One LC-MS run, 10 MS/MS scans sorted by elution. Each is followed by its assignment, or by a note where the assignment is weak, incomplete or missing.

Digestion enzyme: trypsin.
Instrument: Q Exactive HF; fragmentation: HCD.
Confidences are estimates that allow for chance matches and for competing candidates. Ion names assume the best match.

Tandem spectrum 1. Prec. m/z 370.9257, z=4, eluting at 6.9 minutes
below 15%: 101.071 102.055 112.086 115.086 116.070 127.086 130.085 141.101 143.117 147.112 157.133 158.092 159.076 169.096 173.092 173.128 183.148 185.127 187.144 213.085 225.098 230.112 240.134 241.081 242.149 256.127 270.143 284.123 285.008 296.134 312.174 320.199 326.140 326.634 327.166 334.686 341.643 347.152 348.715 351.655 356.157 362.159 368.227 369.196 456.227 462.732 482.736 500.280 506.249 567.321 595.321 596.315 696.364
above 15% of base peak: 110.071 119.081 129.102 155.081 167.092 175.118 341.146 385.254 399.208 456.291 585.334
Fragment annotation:
* 175.12 = y1
* 369.20 = y2
* 456.23 = y3
* 482.74 = y8^2
* 230.11 = b2
* 356.16 = b7^2
* 158.09 = y1-17
* 213.09 = b2-17
* 347.15 = b7-18^2
* 296.13 = int THG
* 101.07 = immonium Q
* 110.07 = immonium H
* 112.09 = immonium R-17
Peptide matches:
1. TQDATHGNSLSH[Carbamidomethyl]R, very low, 35%
2. TQDATH[Carbamidomethyl]GNSLSHR, very low, 35%

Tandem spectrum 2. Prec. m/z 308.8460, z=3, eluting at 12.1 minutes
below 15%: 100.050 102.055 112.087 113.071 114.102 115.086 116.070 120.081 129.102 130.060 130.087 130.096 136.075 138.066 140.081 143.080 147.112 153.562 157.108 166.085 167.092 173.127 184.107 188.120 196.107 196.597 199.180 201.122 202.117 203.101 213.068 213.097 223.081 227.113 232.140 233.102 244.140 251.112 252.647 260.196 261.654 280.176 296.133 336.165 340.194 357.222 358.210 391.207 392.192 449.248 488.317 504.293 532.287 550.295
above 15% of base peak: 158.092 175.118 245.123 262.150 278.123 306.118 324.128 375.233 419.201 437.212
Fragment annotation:
* 175.12 = y1
* 262.15 = y2
* 375.23 = y3
* 188.12 = y3^2
* 488.32 = y4
* 324.13 = b2
* 437.21 = b3
* 550.30 = b4
* 157.11 = y1-18
* 158.09 = y1-17
* 244.14 = y2-18
* 245.12 = y2-17
* 357.22 = y3-18
* 358.21 = y3-17
* 306.12 = b2-18
* 153.56 = b2-18^2
* 419.20 = b3-18
* 532.29 = b4-18
* 102.06 = a1
* 296.13 = a2
* 173.13 = int LS-28
* 201.12 = int LS
* 112.09 = immonium R-17
Peptide matches:
1. EH[Carbamidomethyl]ILLSR, low, 40%
2. [Carbamidomethyl]-EHILLSR, very low, 30%

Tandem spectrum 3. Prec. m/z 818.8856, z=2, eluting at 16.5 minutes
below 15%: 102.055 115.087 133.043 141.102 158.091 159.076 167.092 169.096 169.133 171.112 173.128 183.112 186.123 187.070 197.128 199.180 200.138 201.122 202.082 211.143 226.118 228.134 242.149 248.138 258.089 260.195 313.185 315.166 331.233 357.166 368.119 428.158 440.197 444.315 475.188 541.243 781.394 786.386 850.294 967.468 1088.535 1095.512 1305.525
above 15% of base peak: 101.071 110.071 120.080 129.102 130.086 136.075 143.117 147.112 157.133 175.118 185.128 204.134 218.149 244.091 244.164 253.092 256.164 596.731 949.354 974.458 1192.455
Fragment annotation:
* 147.11 = y1
* 218.15 = y2
* 331.23 = y3
* 444.32 = y4
* 253.09 = b2
* 368.12 = b3
* 850.29 = b7
* 475.19 = b8^2
* 1192.46 = b10
* 596.73 = b10^2
* 1305.53 = b11
* 129.10 = y1-18
* 130.09 = y1-17
* 200.14 = y2-18
* 201.12 = y2-17
* 786.39 = parent-64^2
* 102.06 = immonium E
* 110.07 = immonium H
* 136.08 = immonium Y
Peptide matches:
1. HDDM[Oxidation]YTAVNELIAK picked at isotope +1, high, 99%

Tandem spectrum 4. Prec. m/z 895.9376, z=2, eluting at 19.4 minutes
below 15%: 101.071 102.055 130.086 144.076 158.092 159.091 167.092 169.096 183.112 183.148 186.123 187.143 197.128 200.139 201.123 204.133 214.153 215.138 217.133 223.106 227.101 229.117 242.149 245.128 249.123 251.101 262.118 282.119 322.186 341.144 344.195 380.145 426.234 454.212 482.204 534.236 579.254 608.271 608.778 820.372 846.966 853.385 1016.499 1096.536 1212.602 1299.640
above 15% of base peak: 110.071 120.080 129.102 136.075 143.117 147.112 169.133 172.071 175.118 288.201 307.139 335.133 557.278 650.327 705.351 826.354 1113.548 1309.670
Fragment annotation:
* 175.12 = y1
* 288.20 = y2
* 705.35 = y6
* 820.37 = y7
* 1016.50 = y9
* 1113.55 = y10
* 557.28 = y10^2
* 1309.67 = y12
* 172.07 = b2
* 335.13 = b3
* 482.20 = b4
* 579.25 = b5
* 158.09 = y1-17
* 144.08 = a2
* 307.14 = a3
* 169.13 = int PV-28
* 197.13 = int PV
* 201.12 = int DI-28
* 217.13 = int FP-28
* 229.12 = int DI
* 245.13 = int FP
* 344.20 = int FPV
* 101.07 = immonium Q
* 120.08 = immonium F
* 136.08 = immonium Y
Peptide matches:
1. [Carbamidomethyl]-GGYFPVPPVDSSQDIR, very low, 35%
2. [Carbamidomethyl]-GGYFPVPPVDSSQDLR, very low, 35%

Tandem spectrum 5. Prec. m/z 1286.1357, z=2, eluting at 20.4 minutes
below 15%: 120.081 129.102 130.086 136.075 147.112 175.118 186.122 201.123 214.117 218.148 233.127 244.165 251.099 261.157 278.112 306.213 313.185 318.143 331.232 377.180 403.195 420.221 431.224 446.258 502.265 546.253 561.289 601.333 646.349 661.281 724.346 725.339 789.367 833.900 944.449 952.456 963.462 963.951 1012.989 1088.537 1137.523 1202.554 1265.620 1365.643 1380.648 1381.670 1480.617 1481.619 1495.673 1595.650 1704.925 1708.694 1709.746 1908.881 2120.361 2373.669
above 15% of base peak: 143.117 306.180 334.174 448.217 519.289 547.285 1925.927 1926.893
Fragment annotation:
* 147.11 = y1
* 218.15 = y2
* 331.23 = y3
* 446.26 = y4
* 561.29 = y5
* 724.35 = y6
* 952.46 = y8
* 1137.52 = y10
* 1265.62 = y11
* 1380.65 = y12
* 1495.67 = y13
* 1925.93 = y17
* 963.46 = y17^2
* 1012.99 = y18^2
* 334.17 = b2
* 448.22 = b3
* 547.29 = b4
* 646.35 = b5
* 129.10 = y1-18
* 130.09 = y1-17
* 201.12 = y2-17
* 1908.88 = y17-17
* 143.12 = a1
* 306.18 = a2
* 420.22 = a3
* 519.29 = a4
* 186.12 = int KG
* 214.12 = int NV
* 278.11 = int YN
* 313.19 = int NVV
* 318.14 = int PYG
* 377.18 = int YNV
* 431.22 = int PYGI
* 546.25 = int PYGID
* 661.28 = int PYGIDD
* 136.08 = immonium Y
Peptide matches:
1. [Carbamidomethyl]-LYNVVPYGIDDKGQIDYDDLAK, medium, 75%

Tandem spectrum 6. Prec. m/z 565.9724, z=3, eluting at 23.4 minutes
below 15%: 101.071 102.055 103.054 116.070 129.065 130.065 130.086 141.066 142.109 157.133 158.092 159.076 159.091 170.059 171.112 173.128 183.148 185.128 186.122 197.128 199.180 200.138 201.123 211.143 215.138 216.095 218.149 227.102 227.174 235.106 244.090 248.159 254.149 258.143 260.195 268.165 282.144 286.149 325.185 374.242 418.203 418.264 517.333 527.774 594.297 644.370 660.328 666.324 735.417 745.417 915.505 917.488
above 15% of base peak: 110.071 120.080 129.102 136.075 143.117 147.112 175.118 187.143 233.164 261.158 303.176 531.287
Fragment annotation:
* 147.11 = y1
* 261.16 = y2
* 374.24 = y3
* 418.26 = y7^2
* 159.08 = b1
* 129.10 = y1-18
* 130.09 = y1-17
* 325.19 = b3-18
* 101.07 = immonium Q
* 102.06 = immonium E
* 120.08 = immonium F
* 136.08 = immonium Y
Peptide matches:
1. [Carbamidomethyl]-TAINQFEGYIKLNK, very low, 35%

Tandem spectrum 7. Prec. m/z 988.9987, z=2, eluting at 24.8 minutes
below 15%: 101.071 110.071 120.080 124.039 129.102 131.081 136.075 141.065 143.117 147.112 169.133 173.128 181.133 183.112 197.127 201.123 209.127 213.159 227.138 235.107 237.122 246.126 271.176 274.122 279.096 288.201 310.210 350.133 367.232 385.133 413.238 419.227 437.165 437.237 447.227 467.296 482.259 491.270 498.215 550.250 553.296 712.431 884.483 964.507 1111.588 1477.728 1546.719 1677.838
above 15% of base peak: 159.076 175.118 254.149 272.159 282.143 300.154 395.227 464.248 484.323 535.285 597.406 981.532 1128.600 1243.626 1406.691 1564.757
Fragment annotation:
* 175.12 = y1
* 288.20 = y2
* 484.32 = y4
* 597.41 = y5
* 712.43 = y6
* 884.48 = y8
* 981.53 = y9
* 491.27 = y9^2
* 1128.60 = y10
* 1243.63 = y11
* 1406.69 = y12
* 1477.73 = y13
* 1564.76 = y14
* 1677.84 = y15
* 300.15 = b2
* 413.24 = b3
* 271.18 = y2-17
* 467.30 = y4-17
* 964.51 = y9-17
* 282.14 = b2-18
* 395.23 = b3-18
* 482.26 = b4-18
* 553.30 = b5-18
* 159.08 = a1
* 272.16 = a2
* 169.13 = int PV-28
* 173.13 = int LS-28
* 183.11 = int LS-18
* 197.13 = int PV
* 201.12 = int LS
* 213.16 = int VI
* 235.11 = int AY
* 279.10 = int YD
* 310.21 = int LPV
* 350.13 = int AYD
* 385.13 = int PGDD
* 437.17 = int SAYD
* 498.22 = int PGDDL
* 120.08 = immonium F
* 136.08 = immonium Y
Peptide matches:
1. [Carbamidomethyl]-ELLSAYDFPGDDLPVIR, low, 40%
2. E[Carbamidomethyl]LLSAYDFPGDDLPVIR, very low, 25%

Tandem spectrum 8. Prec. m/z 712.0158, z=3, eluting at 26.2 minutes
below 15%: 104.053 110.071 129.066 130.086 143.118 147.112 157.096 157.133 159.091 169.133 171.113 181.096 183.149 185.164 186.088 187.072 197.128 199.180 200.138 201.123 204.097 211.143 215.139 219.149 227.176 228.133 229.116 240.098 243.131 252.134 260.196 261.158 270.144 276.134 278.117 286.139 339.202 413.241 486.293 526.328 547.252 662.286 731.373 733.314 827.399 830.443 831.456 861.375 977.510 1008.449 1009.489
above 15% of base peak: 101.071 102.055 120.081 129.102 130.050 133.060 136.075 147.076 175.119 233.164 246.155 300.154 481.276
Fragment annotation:
* 175.12 = y1
* 246.16 = y2
* 181.10 = y3^2
* 662.29 = y5
* 733.31 = y6
* 861.38 = y7
* 1008.45 = y8
* 827.40 = b7
* 101.07 = immonium Q
* 110.07 = immonium H
* 120.08 = immonium F
* 159.09 = immonium W
Peptide matches:
1. [Carbamidomethyl]-FSDHVALLSVFQAWDDAR, very low, 25%
2. FSDH[Carbamidomethyl]VALLSVFQAWDDAR, very low, 15%

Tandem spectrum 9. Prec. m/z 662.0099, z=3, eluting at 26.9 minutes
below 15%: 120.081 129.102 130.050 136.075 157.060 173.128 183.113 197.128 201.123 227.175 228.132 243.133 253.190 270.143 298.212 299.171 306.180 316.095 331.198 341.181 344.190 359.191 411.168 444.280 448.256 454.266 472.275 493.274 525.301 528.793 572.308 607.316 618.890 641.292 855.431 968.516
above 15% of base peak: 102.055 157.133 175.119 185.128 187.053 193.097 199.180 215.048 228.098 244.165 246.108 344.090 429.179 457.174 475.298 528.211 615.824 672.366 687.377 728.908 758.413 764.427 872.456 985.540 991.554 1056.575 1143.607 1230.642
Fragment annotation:
* 175.12 = y1
* 475.30 = y4
* 687.38 = y6
* 344.19 = y6^2
* 758.41 = y7
* 872.46 = y8
* 985.54 = y9
* 493.27 = y9^2
* 1056.58 = y10
* 528.79 = y10^2
* 1143.61 = y11
* 572.31 = y11^2
* 1230.64 = y12
* 615.82 = y12^2
* 672.37 = y13^2
* 728.91 = y14^2
* 764.43 = y15^2
* 215.05 = b2
* 344.09 = b3
* 457.17 = b4
* 528.21 = b5
* 641.29 = b6
* 855.43 = y8-17
* 968.52 = y9-17
* 607.32 = y12-17^2
* 187.05 = a2
* 316.10 = a3
* 429.18 = a4
* 157.13 = int LA-28
* 173.13 = int LS-28
* 183.11 = int LS-18
* 185.13 = int LA
* 199.18 = int LL-28
* 201.12 = int LS
* 227.18 = int LL
* 228.10 = int SSA-18
* 228.13 = int LN
* 243.13 = int EL
* 246.11 = int SSA
* 298.21 = int LAL
* 299.17 = int ALN
* 359.19 = int LSSA
* 102.06 = immonium E
Peptide matches:
1. C[Pyro-carbamidomethyl]AELALLSSALNAPDATKR, medium, 75%

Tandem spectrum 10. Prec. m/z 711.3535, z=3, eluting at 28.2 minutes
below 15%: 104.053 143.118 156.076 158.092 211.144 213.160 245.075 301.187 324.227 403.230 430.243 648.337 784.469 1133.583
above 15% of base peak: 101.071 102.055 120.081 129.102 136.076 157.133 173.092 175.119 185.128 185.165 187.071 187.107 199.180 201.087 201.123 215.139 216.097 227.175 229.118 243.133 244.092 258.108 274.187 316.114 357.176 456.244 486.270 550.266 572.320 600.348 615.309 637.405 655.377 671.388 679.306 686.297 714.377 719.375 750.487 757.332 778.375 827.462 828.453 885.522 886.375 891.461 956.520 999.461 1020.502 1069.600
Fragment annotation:
* 175.12 = y1
* 274.19 = y2
* 403.23 = y3
* 550.27 = y4
* 679.31 = y5
* 778.38 = y6
* 891.46 = y7
* 1020.50 = y8
* 1133.58 = y9
* 244.09 = b2
* 357.18 = b3
* 456.24 = b4
* 686.30 = b6
* 757.33 = b7
* 886.38 = b8
* 999.46 = b9
* 158.09 = y1-17
* 615.31 = y5-64
* 714.38 = y6-64
* 827.46 = y7-64
* 101.07 = a1
* 216.10 = a2
* 173.09 = int AE-28
* 185.17 = int LV-28
* 187.07 = int DA
* 199.18 = int LL-28
* 201.09 = int AE
* 201.12 = int DL-28
* 213.16 = int LV
* 215.14 = int EL-28
* 227.18 = int LL
* 229.12 = int DL
* 243.13 = int EL
* 316.11 = int DAE
* 102.06 = immonium E
* 104.05 = immonium M
Peptide matches:
1. [Carbamidomethyl]-ADLVDDAELLELVEM[Oxidation]EVR, medium, 70%